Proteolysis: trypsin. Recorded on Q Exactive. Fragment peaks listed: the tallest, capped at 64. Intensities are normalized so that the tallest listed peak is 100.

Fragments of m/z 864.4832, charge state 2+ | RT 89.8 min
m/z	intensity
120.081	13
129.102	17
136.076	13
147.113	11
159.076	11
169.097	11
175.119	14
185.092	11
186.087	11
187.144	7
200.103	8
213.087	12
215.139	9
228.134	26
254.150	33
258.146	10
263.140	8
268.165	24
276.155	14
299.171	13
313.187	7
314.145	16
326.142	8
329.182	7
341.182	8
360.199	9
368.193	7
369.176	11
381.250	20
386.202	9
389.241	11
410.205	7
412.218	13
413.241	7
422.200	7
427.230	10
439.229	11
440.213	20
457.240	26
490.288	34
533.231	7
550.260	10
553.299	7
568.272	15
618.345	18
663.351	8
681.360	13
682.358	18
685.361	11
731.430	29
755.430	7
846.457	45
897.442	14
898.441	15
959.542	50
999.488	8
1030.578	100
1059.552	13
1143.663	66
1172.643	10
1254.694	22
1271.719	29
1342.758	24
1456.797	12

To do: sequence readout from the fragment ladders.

At charge 2+, a precursor m/z of 864.4832 gives a neutral mass of 1726.952 Da.

Stepping through the y ions from the C-terminus, beginning from water plus a proton (19.018):
y1 147.113: +128.095 = K
y2 276.155: +129.042 = E
y3 389.241: +113.086 = L/I
y4 490.288: +101.047 = T
y5 618.345: +128.057 = Q
y6 731.430: +113.085 = L/I
y7 846.457: +115.027 = D
y8 959.542: +113.085 = L/I
y9 1030.578: +71.036 = A
y10 1143.663: +113.085 = L/I
y11 1271.719: +128.056 = Q
y12 1342.758: +71.039 = A
y13 1456.797: +114.039 = N
MH+ minus the last y ion: 271.16 = an open gap

For the b series, read from the N-terminus and start from a proton (1.007):
b2 159.076: +158.069 = a gap that fits A + S, or G + T (order open)
b4 386.202: +227.126 = a gap that fits A + R, or L/I + N, or Q + V (order open)
b5 457.240: +71.038 = A

The complement of y 1456.797 lies 113.09 from b 159.076: L/I

Partial sequence: {158.069}LNAQLALDLQTLEK. L stands for leucine or isoleucine, which have the same mass.

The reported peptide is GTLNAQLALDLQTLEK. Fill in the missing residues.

158.069 Da is GT, whose residues add up to 158.069.
Calculated mass 1726.947 Da; observed 1726.952 Da.

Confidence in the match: confident
Assigned peaks: 147.113 [y1+], 276.155 [y2+], 389.241 [y3+], 490.288 [y4+], 618.345 [y5+], 731.430 [y6+], 846.457 [y7+], 959.542 [y8+], 1030.578 [y9+], 1143.663 [y10+], 1271.719 [y11+], 1342.758 [y12+], 1456.797 [y13+], 159.076 [b2+], 386.202 [b4+], 457.240 [b5+], 129.102 [y1-H2O+], 258.146 [y2-H2O+], 1254.694 [y11-NH3+], 254.150 [b3-H2O+], 368.193 [b4-H2O+], 369.176 [b4-NH3+], 439.229 [b5-H2O+], 440.213 [b5-NH3+], 568.272 [b6-NH3+], 681.360 [b7-NH3+], 186.087 [int(NA)], 187.144 [int(TL-CO)], 200.103 [int(AQ)], 215.139 [int(TL)], 228.134 [int(LN)], 299.171 [int(LNA)], 313.187 [int(AQL)], 314.145 [int(NAQ)], 329.182 [int(TLN)], 413.241 [int(LALD)], 427.230 [int(LNAQ)]